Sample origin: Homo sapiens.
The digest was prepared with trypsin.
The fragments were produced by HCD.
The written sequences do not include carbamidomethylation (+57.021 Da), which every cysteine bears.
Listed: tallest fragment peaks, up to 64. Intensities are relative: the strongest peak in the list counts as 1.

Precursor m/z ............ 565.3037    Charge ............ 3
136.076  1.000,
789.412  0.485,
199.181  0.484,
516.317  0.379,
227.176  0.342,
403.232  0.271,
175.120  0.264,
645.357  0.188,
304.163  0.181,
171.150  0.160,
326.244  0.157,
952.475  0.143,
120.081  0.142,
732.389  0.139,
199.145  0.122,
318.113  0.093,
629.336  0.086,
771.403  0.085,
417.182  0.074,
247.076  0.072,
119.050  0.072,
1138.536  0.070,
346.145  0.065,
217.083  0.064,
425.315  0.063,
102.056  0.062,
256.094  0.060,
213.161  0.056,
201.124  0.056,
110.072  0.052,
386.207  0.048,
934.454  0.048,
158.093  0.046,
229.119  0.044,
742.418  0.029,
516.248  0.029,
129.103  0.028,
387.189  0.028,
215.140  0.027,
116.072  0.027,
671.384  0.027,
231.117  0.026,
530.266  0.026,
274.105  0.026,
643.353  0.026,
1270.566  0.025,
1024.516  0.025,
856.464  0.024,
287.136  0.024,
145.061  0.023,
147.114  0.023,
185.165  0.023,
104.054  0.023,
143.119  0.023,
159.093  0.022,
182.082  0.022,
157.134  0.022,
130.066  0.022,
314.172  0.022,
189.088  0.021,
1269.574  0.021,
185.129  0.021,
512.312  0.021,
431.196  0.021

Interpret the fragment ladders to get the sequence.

The uncharged mass of the precursor at m/z 565.3037 (3+) is 1692.889 Da.

Starting from water plus a proton (19.018), the y series reads from the C-terminus:
y1 175.120: +156.102 = R
y2 304.163: +129.043 = E
y3 403.232: +99.069 = V
y4 516.317: +113.085 = L/I
y5 645.357: +129.040 = E
y6 732.389: +87.032 = S
y7 789.412: +57.023 = G
y8 952.475: +163.063 = Y
y 1138.536: +186.061 = a mass that would fit W, or A + D, or E + G
y 1269.574: +131.038 = M
The last y ion falls 424.32 short of MH+, which corresponds to a gap, not read here

Beginning at a proton (1.007), read the b ions from the N-terminus:
b2 227.176: +226.169 = perhaps L/I + L/I
b3 326.244: +99.068 = V
b4 425.315: +99.071 = V
b6 671.384: +246.069 = a mass that would fit D + M
b7 742.418: +71.034 = A

Given the precursor mass, the b ion at 671.384 and the y ion at 1138.536 break bonds that are 115.02 apart: D

That gives {226.169}VVMDAYGSELVER; these steps do not settle the rest. L is written for L/I.

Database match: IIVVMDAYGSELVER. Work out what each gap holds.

The gap of 226.169 is II, calculated 226.168.
Whole peptide: calculated 1692.876 Da, measured 1692.889.

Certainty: very strong, 99%
Labelled peaks: 136.076 = immonium Y | 789.412 = y7 | 199.181 = a2 | 516.317 = y4 | 227.176 = b2 | 403.232 = y3 | 175.120 = y1 | 645.357 = y5 | 304.163 = y2 | 171.150 = internal VV-CO | 326.244 = b3 | 952.475 = y8 | 732.389 = y6 | 199.145 = internal VV | 318.113 = internal MDA | 771.403 = y7-H2O | 417.182 = internal VMDA | 247.076 = internal MD | 1138.536 = y10 | 346.145 = internal VMD | 217.083 = internal SE | 425.315 = b4 | 102.056 = immonium E | 256.094 = internal GSE-H2O | 213.161 = internal IV | 201.124 = internal VE-CO | 386.207 = y3-NH3 | 934.454 = y8-H2O | 158.093 = y1-NH3 | 229.119 = internal VE | 742.418 = b7 | 387.189 = internal GSEL | 671.384 = b6 | 231.117 = internal VM | 274.105 = internal GSE | 287.136 = y2-NH3 | 145.061 = internal GS | 185.165 = internal IV-CO | 104.054 = immonium M | 314.172 = y5-H2O 2+ | 189.088 = internal SE-CO | 1269.574 = y11